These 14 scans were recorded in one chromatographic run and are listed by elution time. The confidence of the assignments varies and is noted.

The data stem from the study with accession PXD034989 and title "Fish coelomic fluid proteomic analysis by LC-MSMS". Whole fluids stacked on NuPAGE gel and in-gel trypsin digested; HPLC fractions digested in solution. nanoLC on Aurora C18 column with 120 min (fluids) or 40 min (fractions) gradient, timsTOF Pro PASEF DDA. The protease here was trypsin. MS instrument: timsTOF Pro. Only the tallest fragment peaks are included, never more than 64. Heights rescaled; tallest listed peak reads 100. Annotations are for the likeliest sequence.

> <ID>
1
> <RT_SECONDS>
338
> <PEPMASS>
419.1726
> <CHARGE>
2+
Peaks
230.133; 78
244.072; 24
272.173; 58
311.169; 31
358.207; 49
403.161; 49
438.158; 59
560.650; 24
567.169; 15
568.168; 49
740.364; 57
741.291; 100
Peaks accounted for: -
Peptide matches: no peptide assigned
Measured neutral mass: 836.331 Da

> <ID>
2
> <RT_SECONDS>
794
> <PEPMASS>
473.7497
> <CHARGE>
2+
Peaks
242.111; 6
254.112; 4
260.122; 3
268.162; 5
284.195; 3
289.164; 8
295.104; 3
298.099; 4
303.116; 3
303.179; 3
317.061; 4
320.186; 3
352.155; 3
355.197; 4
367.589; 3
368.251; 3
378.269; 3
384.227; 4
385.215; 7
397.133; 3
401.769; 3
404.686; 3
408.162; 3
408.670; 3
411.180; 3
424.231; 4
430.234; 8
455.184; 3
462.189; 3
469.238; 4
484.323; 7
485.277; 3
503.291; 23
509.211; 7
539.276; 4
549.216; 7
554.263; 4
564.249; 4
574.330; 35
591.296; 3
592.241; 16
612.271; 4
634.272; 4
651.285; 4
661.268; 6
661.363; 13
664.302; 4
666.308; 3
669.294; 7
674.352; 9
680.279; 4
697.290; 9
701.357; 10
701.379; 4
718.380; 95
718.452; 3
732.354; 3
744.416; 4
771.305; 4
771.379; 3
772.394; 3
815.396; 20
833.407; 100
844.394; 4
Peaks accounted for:
242.111: int SAT-H2O
260.122: int SAT
289.164: y2
385.215: y3-NH3
485.277: y4-H2O
503.291: y4
574.330: y5
661.363: y6
701.357: y7-NH3
718.380: y7
772.394: b8
815.396: y8-H2O
833.407: y8
Peptide matches:
#1 IDGSATLNR (prob. 98%)
Modifications: none; Mass error: -3.3 ppm; Measured neutral mass: 945.485 Da

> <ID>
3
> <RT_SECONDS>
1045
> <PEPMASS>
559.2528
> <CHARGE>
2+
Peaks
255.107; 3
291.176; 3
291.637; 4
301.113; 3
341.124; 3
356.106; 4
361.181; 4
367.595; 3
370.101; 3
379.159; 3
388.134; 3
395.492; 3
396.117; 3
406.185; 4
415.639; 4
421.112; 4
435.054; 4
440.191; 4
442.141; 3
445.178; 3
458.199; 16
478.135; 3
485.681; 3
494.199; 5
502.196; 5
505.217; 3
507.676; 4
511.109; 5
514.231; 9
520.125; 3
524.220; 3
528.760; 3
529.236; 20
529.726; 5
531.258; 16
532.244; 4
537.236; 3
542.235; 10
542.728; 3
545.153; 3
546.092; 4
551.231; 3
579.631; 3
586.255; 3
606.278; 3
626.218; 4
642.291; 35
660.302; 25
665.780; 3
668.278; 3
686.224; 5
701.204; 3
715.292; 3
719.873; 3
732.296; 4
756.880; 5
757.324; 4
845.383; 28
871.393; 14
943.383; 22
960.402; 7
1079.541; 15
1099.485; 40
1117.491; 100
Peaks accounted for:
301.113: int DGAG
361.181: y3
379.159: b9++
440.191: b4-H2O
458.199: b4
514.231: y6-H2O
529.236: b5
532.244: y6
586.255: b6
642.291: y8-H2O
660.302: y8
757.324: b9
943.383: b11
1117.491: precursor
Peptide matches:
#1 ERDGAGGGGGER (prob. 25%)
#2 other (prob. 75%)
Measured neutral mass: 1116.491 Da

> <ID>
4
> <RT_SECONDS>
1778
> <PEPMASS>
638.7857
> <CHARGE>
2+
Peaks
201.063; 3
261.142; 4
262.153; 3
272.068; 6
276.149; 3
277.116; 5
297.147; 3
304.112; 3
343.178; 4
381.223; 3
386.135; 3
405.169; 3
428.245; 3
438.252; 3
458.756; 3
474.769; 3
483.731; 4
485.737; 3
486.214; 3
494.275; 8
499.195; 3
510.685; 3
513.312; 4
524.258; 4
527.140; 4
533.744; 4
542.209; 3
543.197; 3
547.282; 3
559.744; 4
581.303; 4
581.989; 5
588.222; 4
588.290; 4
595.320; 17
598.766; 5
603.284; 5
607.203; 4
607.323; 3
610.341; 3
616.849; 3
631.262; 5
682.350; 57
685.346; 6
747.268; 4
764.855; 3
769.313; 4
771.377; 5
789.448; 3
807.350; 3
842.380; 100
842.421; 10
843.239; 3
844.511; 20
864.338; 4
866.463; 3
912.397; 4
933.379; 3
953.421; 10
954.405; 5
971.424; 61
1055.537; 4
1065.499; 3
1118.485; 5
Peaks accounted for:
277.116: int FE
486.214: y8++
494.275: y4
559.744: y9++
595.320: y5
682.350: y6
842.380: y7
953.421: y8-H2O
954.405: y8-NH3
971.424: y8
1118.485: y9
Peptide matches:
#1 ASFEC(cam)STGYVR (prob. 95%)
Modifications: carbamidomethylation on C5; Mass error: +1.1 ppm; Measured neutral mass: 1275.557 Da

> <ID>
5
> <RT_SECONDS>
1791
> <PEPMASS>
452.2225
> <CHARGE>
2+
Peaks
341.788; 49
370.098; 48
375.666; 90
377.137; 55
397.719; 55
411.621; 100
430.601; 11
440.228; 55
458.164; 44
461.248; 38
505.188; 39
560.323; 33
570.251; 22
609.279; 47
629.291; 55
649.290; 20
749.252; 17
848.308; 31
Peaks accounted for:
458.164: b4
560.323: y4
Peptide matches:
#1 DMPNWLK (prob. 55%)
#2 other (prob. 45%)
Measured neutral mass: 902.430 Da

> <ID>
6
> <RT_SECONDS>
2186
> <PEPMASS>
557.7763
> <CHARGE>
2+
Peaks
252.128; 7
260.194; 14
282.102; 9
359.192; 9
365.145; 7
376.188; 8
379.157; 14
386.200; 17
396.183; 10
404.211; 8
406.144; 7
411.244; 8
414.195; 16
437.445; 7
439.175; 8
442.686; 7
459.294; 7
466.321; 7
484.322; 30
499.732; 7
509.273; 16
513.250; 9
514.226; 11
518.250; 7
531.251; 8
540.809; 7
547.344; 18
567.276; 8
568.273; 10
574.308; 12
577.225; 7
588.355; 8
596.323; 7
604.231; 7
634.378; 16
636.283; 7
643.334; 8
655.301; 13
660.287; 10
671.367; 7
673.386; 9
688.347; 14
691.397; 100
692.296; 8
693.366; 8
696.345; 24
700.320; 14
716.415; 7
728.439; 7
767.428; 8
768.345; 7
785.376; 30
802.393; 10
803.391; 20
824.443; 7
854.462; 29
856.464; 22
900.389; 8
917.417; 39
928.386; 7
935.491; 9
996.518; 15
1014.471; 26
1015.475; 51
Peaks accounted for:
260.194: y2
406.144: b3-H2O
547.344: y5
634.378: y6
673.386: y7-H2O
691.397: y7
854.462: y8
Peptide matches:
#1 EMYGSSSLIK (prob. 95%)
Modifications: none; Mass error: +0.4 ppm; Measured neutral mass: 1113.538 Da

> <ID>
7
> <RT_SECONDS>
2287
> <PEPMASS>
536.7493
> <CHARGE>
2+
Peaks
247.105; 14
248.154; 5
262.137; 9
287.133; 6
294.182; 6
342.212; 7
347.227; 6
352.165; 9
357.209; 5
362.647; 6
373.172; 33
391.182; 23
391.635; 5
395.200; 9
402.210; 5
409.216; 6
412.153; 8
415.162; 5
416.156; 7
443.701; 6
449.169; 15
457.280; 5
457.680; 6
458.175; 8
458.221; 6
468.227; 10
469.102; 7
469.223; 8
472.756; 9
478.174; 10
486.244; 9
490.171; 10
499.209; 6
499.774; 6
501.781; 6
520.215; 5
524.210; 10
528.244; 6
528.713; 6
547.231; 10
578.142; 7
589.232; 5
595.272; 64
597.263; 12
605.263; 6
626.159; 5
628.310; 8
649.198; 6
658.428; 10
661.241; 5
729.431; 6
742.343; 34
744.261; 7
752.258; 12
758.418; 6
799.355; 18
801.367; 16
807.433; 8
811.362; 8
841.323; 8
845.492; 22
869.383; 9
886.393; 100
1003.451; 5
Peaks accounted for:
262.137: y2
352.165: int FGF
373.172: y3-H2O
391.182: y3
443.701: y8++
449.169: int GFED
528.244: precursor-NH3++
595.272: y5
742.343: y6
799.355: y7
811.362: b8
886.393: y8
Peptide matches:
#1 SVSGFGFEDK (prob. 90%)
Modifications: none; Mass error: -3.0 ppm; Measured neutral mass: 1071.484 Da

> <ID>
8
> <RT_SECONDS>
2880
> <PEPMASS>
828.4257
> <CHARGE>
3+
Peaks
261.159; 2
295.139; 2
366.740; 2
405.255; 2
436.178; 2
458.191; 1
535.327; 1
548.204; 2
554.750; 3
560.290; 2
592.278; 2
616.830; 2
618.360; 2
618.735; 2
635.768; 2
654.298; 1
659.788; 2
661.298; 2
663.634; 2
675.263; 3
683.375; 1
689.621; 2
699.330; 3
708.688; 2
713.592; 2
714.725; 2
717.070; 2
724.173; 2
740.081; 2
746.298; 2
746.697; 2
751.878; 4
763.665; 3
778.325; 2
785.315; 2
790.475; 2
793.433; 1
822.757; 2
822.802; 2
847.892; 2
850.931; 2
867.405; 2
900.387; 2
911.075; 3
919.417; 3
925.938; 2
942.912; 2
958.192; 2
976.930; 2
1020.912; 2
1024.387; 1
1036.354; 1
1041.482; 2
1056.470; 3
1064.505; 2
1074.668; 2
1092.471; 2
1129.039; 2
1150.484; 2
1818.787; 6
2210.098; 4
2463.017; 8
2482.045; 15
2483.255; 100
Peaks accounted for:
535.327: y4
560.290: b10++
616.830: b11++
790.475: y7
822.757: precursor-NH3+++
867.405: b16-NH3++
2483.255: precursor
Peptide matches:
#1 KVTTC(cam)HGVVHLEC(cam)GDGVVFLQK (prob. 60%)
#2 other (prob. 40%)
Measured neutral mass: 2482.255 Da

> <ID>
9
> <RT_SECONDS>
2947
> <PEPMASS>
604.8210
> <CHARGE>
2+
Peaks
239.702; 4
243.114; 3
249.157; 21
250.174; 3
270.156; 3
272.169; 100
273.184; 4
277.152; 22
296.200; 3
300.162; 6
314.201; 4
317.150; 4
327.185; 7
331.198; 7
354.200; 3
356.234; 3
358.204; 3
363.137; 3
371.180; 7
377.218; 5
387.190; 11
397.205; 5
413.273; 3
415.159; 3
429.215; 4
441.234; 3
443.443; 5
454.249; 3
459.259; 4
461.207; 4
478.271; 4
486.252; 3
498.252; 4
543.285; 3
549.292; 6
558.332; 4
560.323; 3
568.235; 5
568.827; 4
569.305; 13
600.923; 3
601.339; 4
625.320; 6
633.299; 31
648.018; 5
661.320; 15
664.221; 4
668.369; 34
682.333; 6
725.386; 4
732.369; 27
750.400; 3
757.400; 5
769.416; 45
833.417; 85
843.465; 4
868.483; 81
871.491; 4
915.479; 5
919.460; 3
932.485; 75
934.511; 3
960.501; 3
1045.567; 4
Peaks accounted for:
249.157: a2
272.169: y2
277.152: b2
317.150: y5++
413.273: int IVTV
459.259: b4-H2O
461.207: int VM(ox)VD
558.332: b5-H2O
569.305: y5-CH4SO
633.299: y5
668.369: y6-CH4SO
732.369: y6
769.416: y7-CH4SO
833.417: y7
868.483: y8-CH4SO
919.460: b8-H2O
932.485: y8
1045.567: y9
Peptide matches:
#1 YIVTVM(ox)VDPR (prob. 90%)
Modifications: oxidation on M6; Mass error: +0.3 ppm; Measured neutral mass: 1207.627 Da

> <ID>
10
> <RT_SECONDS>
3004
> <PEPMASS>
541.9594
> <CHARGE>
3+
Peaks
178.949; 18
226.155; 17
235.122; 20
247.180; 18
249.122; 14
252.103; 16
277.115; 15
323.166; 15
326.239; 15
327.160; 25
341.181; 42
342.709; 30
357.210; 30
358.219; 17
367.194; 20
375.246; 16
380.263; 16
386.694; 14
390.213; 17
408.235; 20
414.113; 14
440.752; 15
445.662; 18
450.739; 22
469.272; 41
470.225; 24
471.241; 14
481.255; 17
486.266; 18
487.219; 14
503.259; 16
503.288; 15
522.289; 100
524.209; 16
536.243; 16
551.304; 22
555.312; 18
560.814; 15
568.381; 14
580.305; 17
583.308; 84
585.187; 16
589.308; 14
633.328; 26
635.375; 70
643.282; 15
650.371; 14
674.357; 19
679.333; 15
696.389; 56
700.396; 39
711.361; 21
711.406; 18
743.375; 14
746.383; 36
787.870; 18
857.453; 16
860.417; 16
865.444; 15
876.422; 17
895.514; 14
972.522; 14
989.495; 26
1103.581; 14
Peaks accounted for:
357.210: y3-H2O
487.219: b4-NH3
522.289: y4
560.814: y9++
635.375: y5
876.422: b7
989.495: b8
1103.581: y9-NH3
Peptide matches:
#1 DYKPKDELIFEVK (prob. 55%)
#2 other (prob. 45%)
Measured neutral mass: 1622.856 Da

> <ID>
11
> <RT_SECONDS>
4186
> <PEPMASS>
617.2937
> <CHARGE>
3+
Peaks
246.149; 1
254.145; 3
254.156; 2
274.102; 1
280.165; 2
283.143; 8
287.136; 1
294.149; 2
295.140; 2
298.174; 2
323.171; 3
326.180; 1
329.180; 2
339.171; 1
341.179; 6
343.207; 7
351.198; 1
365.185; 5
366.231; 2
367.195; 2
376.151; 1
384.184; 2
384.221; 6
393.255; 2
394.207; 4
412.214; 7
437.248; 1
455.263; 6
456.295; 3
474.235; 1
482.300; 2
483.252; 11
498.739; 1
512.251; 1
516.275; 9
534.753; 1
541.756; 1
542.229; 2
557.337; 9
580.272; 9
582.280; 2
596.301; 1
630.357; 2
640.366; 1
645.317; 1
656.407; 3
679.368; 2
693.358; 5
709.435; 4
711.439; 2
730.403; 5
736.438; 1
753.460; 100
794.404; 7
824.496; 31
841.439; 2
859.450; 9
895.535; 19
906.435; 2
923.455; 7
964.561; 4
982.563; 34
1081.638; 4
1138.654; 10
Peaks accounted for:
294.149: y2
365.185: y3
516.275: y5-CH4SO
534.753: y9-H2O++
580.272: y5
693.358: y6
794.404: y7
859.450: y8-CH4SO
906.435: y8-NH3
923.455: y8
Peptide matches:
#1 EKLMDFYETISQAM(ox)K (prob. 85%)
#2 other (prob. 15%)
Modifications: oxidation on M14; Mass error: -2.4 ppm; From protein: Apolipoprotein A-I (apoa1, Q91488); Measured neutral mass: 1848.859 Da

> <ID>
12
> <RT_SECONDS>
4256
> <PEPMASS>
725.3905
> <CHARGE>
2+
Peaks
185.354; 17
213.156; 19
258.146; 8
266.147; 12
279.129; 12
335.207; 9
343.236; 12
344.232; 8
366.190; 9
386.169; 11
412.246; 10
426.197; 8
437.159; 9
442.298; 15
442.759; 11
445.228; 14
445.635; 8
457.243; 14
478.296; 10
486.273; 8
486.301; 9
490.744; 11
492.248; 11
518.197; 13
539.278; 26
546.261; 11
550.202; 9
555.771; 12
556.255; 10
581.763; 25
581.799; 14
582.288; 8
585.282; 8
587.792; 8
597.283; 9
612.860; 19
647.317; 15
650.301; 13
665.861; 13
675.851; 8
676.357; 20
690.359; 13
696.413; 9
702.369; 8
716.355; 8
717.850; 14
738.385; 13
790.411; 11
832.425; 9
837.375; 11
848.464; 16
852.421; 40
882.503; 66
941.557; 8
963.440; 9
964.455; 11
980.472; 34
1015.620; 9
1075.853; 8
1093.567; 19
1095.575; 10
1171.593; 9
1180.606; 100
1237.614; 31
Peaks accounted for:
213.156: b2
258.146: int LGS
490.744: y8++
581.799: y10-H2O++
582.288: y10-NH3++
675.851: y12++
738.385: y6
852.421: y7
963.440: y8-NH3
980.472: y8
1093.567: y9
1180.606: y10
1237.614: y11
Peptide matches:
#1 VLGSLQNFPEFAK (prob. 95%)
Modifications: none; Mass error: +0.1 ppm; Measured neutral mass: 1448.766 Da

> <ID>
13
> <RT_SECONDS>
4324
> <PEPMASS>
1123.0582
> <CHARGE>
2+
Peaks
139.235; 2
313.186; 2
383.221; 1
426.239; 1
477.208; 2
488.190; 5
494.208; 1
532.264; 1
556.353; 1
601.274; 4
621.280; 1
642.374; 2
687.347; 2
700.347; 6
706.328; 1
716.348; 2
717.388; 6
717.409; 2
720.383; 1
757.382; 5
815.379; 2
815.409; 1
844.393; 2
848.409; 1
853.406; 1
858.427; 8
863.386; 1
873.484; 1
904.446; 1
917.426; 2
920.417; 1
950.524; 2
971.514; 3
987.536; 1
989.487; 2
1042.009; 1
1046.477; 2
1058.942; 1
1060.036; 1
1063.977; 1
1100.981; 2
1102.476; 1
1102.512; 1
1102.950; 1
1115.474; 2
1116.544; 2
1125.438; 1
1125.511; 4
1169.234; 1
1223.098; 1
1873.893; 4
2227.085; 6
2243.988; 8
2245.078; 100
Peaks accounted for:
488.190: b5
601.274: b6
700.347: b7
757.382: y7
858.427: y8
971.514: y9
Peptide matches:
#1 AGC(cam)QAIVDTGTSLITGPAEEVR (prob. 90%)
Modifications: carbamidomethylation on C3; Mass error: -1.7 ppm; Measured neutral mass: 2244.102 Da

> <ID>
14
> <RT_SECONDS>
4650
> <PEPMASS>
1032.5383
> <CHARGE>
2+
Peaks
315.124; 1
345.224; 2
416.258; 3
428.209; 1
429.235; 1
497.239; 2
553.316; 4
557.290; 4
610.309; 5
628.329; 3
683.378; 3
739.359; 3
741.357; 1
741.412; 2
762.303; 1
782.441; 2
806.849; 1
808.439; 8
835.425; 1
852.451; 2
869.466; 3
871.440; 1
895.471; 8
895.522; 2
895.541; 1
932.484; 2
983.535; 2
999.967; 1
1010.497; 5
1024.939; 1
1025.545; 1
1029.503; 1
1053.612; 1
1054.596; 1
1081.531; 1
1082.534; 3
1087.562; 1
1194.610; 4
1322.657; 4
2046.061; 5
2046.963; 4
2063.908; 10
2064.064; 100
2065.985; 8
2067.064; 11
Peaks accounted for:
557.290: y6
610.309: y7-H2O
628.329: y7
741.412: y8
852.451: y9-H2O
983.535: y10
1081.531: b9
1194.610: b10
Peptide matches:
#1 RIDQDMHGKLEIAAAAVPE (prob. 70%)
#2 other (prob. 30%)
Measured neutral mass: 2063.062 Da